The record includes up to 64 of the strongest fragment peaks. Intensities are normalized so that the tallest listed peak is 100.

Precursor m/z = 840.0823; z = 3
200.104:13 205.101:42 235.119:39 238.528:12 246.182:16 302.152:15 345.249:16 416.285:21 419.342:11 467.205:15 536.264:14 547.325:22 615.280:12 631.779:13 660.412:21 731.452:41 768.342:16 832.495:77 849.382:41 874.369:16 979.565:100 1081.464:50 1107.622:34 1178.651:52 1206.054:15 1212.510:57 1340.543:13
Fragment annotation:
200.104 → internal QA
205.101 → a2
235.119 → internal PH
246.182 → y2
302.152 → a3
345.249 → y3
416.285 → y4
467.205 → b4
536.264 → internal PHPGF
547.325 → y5
615.280 → internal PGFPTD
660.412 → y6
731.452 → y7
768.342 → b7
832.495 → y8
979.565 → y9
1081.464 → b10
1107.622 → y10
1178.651 → y11
1212.510 → b11
Proposed peptides:
1) TMPHPGFPTDMQAQFTALMAVVK | 99%
Modified residues: none
Calculated mass: 2517.2218 Da
Precursor error: +1.3 ppm
Share of listed intensity explained: 85%
Cleavages seen: 14 of 22
Protein: UDP-N-acetylglucosamine 1-carboxyvinyltransferase 1 (murA1, Q8DT57)
Species: Streptococcus mutans
Neutral mass: 2517.225 Da
Order not shown by the fragments: T1-H4, P5-F7, P8-D10, V22-K23

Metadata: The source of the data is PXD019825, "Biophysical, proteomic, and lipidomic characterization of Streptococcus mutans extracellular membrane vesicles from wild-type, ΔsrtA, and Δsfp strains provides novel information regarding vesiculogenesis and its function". Organism(s): Streptococcus mutans serotype C. Conditions of this sample: material: cytoplasmic membrane; medium: Terleckyj defined medium; genotype: srtA deletion. Proteins were proteolysed with trypsin. The instrument in this experiment was Q Exactive HF.